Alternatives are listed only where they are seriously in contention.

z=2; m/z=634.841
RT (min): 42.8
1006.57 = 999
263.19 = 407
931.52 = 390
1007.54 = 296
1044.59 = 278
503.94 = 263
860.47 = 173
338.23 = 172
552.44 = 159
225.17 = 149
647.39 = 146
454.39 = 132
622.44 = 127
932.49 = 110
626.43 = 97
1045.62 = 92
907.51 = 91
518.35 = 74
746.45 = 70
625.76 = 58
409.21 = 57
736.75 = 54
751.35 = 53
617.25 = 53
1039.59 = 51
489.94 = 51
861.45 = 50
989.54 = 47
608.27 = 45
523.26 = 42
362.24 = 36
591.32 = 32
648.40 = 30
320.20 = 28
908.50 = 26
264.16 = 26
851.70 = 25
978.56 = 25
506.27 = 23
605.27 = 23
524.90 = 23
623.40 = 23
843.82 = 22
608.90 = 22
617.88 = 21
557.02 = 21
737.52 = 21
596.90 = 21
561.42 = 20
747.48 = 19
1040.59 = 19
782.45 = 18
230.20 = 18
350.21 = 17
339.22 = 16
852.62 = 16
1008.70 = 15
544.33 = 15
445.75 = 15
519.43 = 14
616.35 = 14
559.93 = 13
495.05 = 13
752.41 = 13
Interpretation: SHIANVERVPF, probability 0.99
Theoretical neutral mass: 1267.6673 Da
Cleavages seen: 10 of 10
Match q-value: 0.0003
Observed mass: 1267.667 Da
Cleavage: one end was not made by the enzyme
Residues whose order the peaks leave open: none
Ion assignments: 225.17 [b2]; 263.19 [y2]; 320.20 [b3-H2O]; 338.23 [b3]; 362.24 [y3]; 409.21 [b4]; 454.39 [b8^2]; 503.94 [b9^2]; 506.27 [b5-NH3]; 518.35 [y4]; 519.43 [y4 M+1]; 523.26 [b5]; 552.44 [b10^2]; 591.32 [y10^2]; 605.27 [b6-NH3]; 622.44 [b6]; 623.40 [b6 M+1]; 647.39 [y5]; 648.40 [y5 M+1]; 746.45 [y6]; 747.48 [y6 M+1]; 751.35 [b7]; 752.41 [b7 M+1]; 860.47 [y7]; 861.45 [y7 M+1]; 907.51 [b8]; 908.50 [b8 M+1]; 931.52 [y8]; 932.49 [y8 M+1]; 978.56 [a9]; 989.54 [b9-NH3]; 1006.57 [b9]; 1007.54 [b9 M+1]; 1044.59 [y9]; 1045.62 [y9 M+1]

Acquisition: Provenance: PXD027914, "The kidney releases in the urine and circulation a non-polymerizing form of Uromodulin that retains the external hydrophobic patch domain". Taxonomy: Homo sapiens. Recorded for this sample: method: Orbitrap Fusion Lumos, chymotrypsin digest, CID. For digestion, chymotrypsin was used. Fragmentation = CID. Expect fragment mass errors of up to 0.5 m/z.